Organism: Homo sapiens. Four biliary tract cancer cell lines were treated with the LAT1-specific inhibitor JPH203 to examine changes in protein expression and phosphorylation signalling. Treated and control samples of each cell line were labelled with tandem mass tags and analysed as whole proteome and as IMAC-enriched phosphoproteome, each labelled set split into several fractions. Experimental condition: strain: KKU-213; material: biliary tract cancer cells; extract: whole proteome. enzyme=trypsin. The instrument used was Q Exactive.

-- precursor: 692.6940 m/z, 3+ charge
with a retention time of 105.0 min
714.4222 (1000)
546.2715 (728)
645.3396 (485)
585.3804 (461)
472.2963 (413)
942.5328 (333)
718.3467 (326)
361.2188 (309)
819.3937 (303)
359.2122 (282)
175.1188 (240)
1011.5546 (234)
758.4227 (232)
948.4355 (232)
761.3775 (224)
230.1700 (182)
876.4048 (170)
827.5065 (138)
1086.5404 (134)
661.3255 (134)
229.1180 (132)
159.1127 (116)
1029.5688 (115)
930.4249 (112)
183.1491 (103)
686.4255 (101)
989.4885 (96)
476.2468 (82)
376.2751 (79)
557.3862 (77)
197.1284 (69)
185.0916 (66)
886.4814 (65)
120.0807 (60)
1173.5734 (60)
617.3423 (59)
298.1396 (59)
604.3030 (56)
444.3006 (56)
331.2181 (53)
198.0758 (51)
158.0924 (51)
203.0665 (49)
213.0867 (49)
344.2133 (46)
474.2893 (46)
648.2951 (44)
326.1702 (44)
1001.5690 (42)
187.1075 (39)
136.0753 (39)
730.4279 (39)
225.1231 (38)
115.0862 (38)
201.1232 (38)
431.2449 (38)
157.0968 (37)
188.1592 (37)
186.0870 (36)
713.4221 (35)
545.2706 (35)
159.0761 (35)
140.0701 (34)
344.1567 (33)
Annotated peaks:
mz,ion
714.4222,b4
585.3804,b3
472.2963,b2
942.5328,b6
718.3467,y7
361.2188,y3
819.3937,y8
359.2122,b1
175.1188,y1
1011.5546,b7-H2O
948.4355,y9
230.1700,tag ion
827.5065,b5
661.3255,y6
229.1180,int(LD)
159.1127,int(SV-CO)
1029.5688,b7
930.4249,y9-H2O
686.4255,a4
476.2468,y4
557.3862,a3
604.3030,y5
444.3006,a2
331.2181,a1
158.0924,y1-NH3
203.0665,int(DS)
1001.5690,a7
187.1075,int(SV)
201.1232,int(LD-CO)
186.0870,int(GQ)
159.0761,int(TG)
344.1567,int(TGGQ)
What it could be:
  [+229.1629]-ELLELDSVETGGQDSVR (0.99)
Precursor mass error: +0.8 ppm | Cleavages seen: 15 of 16 | Source protein: BAG family molecular chaperone regulator 4 (BAG4, O95429) | Location: 419-435